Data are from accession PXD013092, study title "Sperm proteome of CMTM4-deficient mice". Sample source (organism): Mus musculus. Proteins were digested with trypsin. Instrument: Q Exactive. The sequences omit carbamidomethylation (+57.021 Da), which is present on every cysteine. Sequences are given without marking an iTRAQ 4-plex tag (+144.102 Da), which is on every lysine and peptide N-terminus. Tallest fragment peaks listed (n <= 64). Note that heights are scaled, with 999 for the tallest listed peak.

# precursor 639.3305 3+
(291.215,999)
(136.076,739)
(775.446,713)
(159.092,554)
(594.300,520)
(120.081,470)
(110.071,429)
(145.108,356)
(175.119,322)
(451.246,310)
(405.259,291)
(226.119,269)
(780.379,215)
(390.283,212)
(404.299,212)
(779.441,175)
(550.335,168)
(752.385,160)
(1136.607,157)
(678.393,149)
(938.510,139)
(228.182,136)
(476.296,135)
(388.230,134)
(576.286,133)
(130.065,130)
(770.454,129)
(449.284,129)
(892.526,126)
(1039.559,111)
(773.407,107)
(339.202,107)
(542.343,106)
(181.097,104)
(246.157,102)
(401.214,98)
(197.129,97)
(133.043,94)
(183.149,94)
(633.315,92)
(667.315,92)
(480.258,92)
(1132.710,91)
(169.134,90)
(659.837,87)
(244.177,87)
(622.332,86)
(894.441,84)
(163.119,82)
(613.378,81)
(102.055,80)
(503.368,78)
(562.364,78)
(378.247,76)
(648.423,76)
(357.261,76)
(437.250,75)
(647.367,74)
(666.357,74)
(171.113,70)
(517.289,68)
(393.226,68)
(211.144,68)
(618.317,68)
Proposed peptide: TFSNWPTYPQLYVR [99%]
Calculated monoisotopic mass: 1914.9750 Da
Precursor error: -2.8 ppm
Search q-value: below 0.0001
Precursor neutral mass: 1914.970 Da
Residues whose order the peaks leave open: Y12-V13
Assigned peaks: F immonium at 120.081, Y immonium at 136.076, tag ion at 145.108, W immonium at 159.092, y1 at 175.119, internal-PQ at 226.119, b1 at 246.157, internal-PQL at 339.202, y6^2+ at 388.230, b2 at 393.226, y3 at 437.250, b3 at 480.258, y4 at 550.335, b4-H2O at 576.286, b4 at 594.300, y5 at 678.393, a5 at 752.385, y6 at 775.446, b5 at 780.379, y7 at 938.510, y8 at 1039.559, y9 at 1136.607